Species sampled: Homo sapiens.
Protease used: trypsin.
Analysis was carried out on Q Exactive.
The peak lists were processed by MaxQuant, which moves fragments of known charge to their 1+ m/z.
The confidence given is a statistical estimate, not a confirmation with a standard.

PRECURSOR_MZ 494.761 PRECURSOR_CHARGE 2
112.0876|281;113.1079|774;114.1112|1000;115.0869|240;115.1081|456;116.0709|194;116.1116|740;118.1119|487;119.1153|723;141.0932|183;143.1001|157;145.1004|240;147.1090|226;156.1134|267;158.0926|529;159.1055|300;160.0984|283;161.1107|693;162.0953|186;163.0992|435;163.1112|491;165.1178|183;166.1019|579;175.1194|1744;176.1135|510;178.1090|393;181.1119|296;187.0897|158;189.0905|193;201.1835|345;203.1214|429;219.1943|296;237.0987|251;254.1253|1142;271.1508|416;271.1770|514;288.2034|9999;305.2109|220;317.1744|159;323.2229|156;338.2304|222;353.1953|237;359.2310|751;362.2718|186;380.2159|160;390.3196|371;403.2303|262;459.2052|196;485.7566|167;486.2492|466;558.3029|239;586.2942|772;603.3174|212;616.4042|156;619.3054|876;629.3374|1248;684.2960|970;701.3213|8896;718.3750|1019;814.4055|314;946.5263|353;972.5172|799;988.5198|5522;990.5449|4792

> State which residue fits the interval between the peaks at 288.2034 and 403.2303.
The gap is 115.0269, which matches aspartate (D), residue mass 115.0269.

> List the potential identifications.
  NRVSEDLR | almost certain, 98%

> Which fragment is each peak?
{"112.09": "imm(R-17)", "158.09": "y1-17", "175.12": "y1", "254.13": "b2-17", "271.15": "b2", "271.18": "y2-17", "288.20": "y2", "353.20": "b3-17", "403.23": "y3", "485.76": "prec-18^2", "486.25": "prec-17^2", "558.30": "a5", "586.29": "b5", "619.31": "y5", "684.30": "b6-17", "701.32": "b6", "718.38": "y6", "814.41": "b7", "988.52": "prec"}

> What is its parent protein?
Fibrinogen alpha chain (FGA, P02671), residues 128 to 135.

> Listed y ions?
y1, y2, y3, y5 and y6.

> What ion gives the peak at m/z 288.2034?
At m/z 288.2034: y2, corresponding to the last 2 residues (LR), charge 1+.

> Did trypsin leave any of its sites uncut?
1 found, after R2.